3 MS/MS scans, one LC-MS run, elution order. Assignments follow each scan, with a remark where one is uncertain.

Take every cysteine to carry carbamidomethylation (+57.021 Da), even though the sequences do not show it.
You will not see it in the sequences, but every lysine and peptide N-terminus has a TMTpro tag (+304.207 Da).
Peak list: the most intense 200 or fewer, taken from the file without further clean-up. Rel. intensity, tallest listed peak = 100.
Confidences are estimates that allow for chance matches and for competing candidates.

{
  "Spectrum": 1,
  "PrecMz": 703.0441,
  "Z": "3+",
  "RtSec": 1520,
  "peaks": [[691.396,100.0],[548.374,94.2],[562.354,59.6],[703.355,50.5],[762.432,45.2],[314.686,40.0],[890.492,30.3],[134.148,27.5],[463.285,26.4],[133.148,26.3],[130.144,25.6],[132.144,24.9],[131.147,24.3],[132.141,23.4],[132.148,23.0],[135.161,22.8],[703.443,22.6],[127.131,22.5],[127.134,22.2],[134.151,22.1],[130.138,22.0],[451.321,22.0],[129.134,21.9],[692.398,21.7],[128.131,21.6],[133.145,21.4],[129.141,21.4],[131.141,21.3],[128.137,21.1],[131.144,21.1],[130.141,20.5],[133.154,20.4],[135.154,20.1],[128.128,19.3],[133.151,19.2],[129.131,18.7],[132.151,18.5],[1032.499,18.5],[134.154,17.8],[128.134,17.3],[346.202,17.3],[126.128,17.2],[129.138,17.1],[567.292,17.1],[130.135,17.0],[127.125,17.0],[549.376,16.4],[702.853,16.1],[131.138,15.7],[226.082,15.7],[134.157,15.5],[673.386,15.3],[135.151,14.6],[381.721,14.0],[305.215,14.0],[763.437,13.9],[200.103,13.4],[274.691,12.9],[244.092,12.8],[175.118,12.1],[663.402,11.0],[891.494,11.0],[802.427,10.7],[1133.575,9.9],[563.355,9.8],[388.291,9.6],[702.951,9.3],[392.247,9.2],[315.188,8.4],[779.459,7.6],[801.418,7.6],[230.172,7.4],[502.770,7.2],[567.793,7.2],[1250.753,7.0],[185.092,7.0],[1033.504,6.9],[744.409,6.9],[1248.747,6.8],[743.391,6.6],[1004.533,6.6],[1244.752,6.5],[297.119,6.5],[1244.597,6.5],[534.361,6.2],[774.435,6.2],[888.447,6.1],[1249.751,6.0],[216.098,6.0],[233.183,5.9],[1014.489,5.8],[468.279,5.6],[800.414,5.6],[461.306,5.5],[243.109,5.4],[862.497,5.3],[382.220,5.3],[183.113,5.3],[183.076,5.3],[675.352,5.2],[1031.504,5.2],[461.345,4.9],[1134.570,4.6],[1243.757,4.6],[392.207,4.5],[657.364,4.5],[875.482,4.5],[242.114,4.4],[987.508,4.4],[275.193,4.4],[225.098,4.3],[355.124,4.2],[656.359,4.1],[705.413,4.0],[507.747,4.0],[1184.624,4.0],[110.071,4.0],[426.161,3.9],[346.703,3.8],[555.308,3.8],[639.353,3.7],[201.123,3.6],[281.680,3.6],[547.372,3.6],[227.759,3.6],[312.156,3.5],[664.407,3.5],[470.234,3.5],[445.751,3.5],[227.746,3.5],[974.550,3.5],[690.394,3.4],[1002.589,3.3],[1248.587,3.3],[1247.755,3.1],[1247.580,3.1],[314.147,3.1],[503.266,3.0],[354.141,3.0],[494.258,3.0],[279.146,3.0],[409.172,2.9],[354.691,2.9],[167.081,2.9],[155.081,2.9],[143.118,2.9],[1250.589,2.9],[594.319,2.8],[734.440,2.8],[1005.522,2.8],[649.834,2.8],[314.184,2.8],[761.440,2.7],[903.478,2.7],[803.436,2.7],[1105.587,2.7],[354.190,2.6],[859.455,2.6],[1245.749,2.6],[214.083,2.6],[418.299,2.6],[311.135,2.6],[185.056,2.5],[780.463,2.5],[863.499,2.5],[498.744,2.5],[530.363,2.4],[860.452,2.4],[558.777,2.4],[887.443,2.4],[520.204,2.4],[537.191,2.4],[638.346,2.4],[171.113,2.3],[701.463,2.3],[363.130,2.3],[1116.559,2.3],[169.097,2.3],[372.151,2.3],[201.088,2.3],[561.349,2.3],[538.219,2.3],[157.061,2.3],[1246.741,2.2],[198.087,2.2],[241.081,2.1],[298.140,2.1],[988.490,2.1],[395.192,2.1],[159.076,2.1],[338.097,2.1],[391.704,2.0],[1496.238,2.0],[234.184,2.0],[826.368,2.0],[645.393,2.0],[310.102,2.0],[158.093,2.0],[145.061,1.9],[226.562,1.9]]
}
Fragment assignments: 126.128 tag reporter | 127.125 tag reporter | 127.131 tag reporter | 127.134 tag reporter | 128.128 tag reporter | 128.131 tag reporter | 128.134 tag reporter | 128.137 tag reporter | 129.131 tag reporter | 129.134 tag reporter | 129.138 tag reporter | 129.141 tag reporter | 130.135 tag reporter | 130.138 tag reporter | 130.141 tag reporter | 130.144 tag reporter | 131.138 tag reporter | 131.141 tag reporter | 131.144 tag reporter | 131.147 tag reporter | 132.141 tag reporter | 132.144 tag reporter | 132.148 tag reporter | 132.151 tag reporter | 133.145 tag reporter | 133.148 tag reporter | 133.151 tag reporter | 133.154 tag reporter | 134.148 tag reporter | 134.151 tag reporter | 134.154 tag reporter | 134.157 tag reporter | 135.151 tag reporter | 135.154 tag reporter | 135.161 tag reporter | 143.118 int. AV-28 | 171.113 int. AV | 183.076 int. EA-18 | 183.113 int. VT-18 | 200.103 int. AQ | 201.088 int. EA | 201.123 int. VT | 216.098 int. NE-28 | 226.082 int. NE-18 | 243.109 int. QN | 244.092 int. NE | 274.691 y2^2 | 275.193 y2^2 iso1 | 305.215 tag ion | 314.147 int. AQN | 314.686 y3-17^2 | 315.188 y3-17^2 iso1 | 354.141 int. QNE-18 | 372.151 int. QNE | 392.247 b1 | 451.321 y1 | 463.285 b2 | 530.363 y2-18 | 534.361 a3 | 548.374 y2 | 549.376 y2 iso1 | 562.354 b3 | 563.355 b3 iso1 | 645.393 y3 | 663.402 a4 | 664.407 a4 iso1 | 673.386 b4-18 | 691.396 b4 | 692.398 b4 iso1 | 734.440 a5 | 762.432 b5 | 763.437 b5 iso1 | 774.435 y4 | 862.497 a6 | 863.499 a6 iso1 | 875.482 y5 | 890.492 b6 | 891.494 b6 iso1 | 974.550 y6 | 987.508 b7-17 | 1004.533 b7 | 1105.587 a8 | 1116.559 b8-17 | 1133.575 b8 | 1134.570 b8 iso1
Likeliest peptide: SAVEAQNEVTEN(-nh3)PK [0.75]

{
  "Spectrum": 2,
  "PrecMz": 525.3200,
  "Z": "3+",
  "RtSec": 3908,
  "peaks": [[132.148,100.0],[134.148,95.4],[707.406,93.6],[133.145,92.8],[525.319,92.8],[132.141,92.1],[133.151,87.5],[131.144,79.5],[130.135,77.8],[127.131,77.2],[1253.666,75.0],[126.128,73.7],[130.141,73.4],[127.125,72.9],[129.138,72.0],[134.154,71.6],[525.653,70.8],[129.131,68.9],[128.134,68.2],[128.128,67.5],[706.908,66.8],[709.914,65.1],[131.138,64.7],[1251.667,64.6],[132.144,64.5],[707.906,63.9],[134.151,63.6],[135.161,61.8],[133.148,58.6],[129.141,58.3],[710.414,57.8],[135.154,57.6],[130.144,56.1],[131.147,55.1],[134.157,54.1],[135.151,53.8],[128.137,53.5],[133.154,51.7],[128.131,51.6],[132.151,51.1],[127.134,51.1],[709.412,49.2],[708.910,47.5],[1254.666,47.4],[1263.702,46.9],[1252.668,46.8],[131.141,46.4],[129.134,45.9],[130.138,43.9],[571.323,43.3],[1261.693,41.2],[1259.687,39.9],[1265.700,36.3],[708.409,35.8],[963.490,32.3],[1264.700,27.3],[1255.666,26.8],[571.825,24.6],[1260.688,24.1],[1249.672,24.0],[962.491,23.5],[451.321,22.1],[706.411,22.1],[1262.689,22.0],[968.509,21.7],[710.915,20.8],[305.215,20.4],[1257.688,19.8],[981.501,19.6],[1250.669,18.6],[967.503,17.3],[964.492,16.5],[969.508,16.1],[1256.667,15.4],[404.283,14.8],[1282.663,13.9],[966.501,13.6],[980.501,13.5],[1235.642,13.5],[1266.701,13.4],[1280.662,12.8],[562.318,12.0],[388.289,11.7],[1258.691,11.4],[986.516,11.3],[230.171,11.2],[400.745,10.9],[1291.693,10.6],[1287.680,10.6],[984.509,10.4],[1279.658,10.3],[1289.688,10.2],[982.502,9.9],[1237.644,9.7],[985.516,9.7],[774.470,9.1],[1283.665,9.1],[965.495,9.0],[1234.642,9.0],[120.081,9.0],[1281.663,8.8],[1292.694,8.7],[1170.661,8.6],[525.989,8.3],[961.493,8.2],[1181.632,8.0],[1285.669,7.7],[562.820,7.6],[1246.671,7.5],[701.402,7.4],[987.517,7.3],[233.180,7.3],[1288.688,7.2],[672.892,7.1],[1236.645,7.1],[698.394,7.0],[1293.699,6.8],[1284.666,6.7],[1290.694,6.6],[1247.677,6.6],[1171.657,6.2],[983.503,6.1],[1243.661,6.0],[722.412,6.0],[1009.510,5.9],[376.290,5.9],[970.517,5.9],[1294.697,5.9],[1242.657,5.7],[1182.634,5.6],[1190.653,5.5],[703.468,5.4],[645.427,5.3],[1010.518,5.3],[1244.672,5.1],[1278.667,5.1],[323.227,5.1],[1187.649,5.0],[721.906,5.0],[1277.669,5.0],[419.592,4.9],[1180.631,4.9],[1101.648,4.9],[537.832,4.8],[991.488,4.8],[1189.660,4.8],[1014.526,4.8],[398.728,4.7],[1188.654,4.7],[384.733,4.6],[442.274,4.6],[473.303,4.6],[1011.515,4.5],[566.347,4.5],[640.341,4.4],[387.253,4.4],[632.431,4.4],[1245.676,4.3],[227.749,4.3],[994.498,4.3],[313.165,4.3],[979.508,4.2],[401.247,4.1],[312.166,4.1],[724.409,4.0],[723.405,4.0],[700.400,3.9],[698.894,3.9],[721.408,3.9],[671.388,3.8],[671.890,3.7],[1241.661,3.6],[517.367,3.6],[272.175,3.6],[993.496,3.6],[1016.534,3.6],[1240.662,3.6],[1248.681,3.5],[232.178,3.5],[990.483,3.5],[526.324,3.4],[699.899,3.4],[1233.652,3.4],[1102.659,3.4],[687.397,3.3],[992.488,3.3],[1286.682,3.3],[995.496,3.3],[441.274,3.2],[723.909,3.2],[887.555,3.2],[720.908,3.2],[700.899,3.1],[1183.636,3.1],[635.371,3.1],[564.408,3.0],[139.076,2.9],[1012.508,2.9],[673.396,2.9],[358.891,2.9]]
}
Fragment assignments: none made
Likeliest peptide: no confident match

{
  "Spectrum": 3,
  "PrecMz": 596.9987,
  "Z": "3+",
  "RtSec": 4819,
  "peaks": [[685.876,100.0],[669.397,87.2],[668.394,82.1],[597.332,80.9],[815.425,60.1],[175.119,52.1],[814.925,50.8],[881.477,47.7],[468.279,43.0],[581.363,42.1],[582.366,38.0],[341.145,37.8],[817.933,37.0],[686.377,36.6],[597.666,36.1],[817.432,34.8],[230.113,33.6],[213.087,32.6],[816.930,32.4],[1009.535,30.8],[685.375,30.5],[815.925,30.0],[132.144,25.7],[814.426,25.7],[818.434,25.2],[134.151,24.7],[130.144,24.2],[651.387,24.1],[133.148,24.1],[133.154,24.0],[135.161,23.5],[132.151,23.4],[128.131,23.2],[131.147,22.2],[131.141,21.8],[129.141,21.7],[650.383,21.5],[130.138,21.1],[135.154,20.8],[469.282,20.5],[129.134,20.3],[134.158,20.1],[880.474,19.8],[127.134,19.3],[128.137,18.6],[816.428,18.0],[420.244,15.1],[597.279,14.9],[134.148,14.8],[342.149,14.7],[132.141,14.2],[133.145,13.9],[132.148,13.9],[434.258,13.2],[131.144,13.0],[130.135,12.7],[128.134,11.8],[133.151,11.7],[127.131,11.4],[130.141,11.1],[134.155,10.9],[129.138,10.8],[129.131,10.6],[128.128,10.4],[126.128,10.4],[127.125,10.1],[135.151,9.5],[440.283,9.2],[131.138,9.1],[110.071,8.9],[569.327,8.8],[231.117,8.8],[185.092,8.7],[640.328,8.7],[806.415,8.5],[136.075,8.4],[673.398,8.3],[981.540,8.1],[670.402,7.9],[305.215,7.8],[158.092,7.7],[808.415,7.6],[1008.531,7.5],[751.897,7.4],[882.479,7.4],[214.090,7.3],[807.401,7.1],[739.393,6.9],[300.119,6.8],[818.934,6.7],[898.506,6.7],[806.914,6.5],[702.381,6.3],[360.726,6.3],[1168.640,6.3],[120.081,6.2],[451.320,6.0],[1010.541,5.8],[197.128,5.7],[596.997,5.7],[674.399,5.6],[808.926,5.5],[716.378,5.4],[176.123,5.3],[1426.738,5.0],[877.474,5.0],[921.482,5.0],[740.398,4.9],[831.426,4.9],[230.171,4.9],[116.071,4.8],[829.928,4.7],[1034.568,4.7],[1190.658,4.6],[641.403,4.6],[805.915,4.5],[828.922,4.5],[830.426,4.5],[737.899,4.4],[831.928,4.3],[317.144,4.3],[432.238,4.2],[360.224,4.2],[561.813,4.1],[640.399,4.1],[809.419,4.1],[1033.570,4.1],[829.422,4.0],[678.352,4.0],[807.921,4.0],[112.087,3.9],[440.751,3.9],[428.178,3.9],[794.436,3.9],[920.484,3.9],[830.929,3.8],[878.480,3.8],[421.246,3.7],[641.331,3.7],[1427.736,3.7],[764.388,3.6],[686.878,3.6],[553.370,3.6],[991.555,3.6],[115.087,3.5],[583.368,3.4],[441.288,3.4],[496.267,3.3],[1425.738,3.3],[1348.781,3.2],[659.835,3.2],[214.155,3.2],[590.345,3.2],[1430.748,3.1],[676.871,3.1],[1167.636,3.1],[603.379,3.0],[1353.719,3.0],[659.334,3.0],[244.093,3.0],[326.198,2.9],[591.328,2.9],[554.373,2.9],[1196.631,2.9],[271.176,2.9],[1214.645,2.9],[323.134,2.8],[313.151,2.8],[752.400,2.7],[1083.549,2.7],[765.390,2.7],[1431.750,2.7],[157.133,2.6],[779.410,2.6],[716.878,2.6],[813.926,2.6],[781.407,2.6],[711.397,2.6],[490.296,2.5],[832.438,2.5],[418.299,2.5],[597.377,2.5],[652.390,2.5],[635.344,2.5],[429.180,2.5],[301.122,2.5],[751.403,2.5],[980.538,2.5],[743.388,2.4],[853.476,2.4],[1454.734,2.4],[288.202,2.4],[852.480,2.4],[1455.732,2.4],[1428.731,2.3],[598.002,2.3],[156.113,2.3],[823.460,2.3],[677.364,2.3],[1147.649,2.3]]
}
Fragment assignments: 112.087 imm. R-17 | 126.128 tag reporter | 127.125 tag reporter | 127.131 tag reporter | 127.134 tag reporter | 128.128 tag reporter | 128.131 tag reporter | 128.134 tag reporter | 128.137 tag reporter | 129.131 tag reporter | 129.134 tag reporter | 129.138 tag reporter | 129.141 tag reporter | 130.135 tag reporter | 130.138 tag reporter | 130.141 tag reporter | 130.144 tag reporter | 131.138 tag reporter | 131.141 tag reporter | 131.144 tag reporter | 131.147 tag reporter | 132.141 tag reporter | 132.144 tag reporter | 132.148 tag reporter | 132.151 tag reporter | 133.145 tag reporter | 133.148 tag reporter | 133.151 tag reporter | 133.154 tag reporter | 134.148 tag reporter | 134.151 tag reporter | 134.155 tag reporter | 134.158 tag reporter | 135.151 tag reporter | 135.154 tag reporter | 135.161 tag reporter | 136.075 imm. Y | 158.092 y1-17 | 175.119 y1 | 176.123 y1 iso1 | 271.176 y2-17 | 288.202 y2 | 305.215 tag ion | 420.244 b1 | 421.246 b1 iso1 | 596.997 prec^3 | 640.328 b3 | 641.331 b3 iso1 | 673.398 y7 | 674.399 y7 iso1 | 685.375 y13^2 | 711.397 a4 | 739.393 b4 | 740.398 b4 iso1 | 806.415 y8-18 | 807.401 y8-17 | 852.480 b5 | 853.476 b5 iso1 | 920.484 y9-17 | 1033.570 y10-17 | 1034.568 y10-17 iso1 | 1430.748 b11 | 1431.750 b11 iso1
Likeliest peptide: DYGVLLEGSGLALR + a sodium ion in place of a proton (+21.982 Da) (site open) [0.35]

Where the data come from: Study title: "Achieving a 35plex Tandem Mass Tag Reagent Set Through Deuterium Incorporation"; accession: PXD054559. The sample was obtained from Homo sapiens. Sample conditions: material: cells. The digest was prepared with trypsin. Peptide fragmentation: HCD.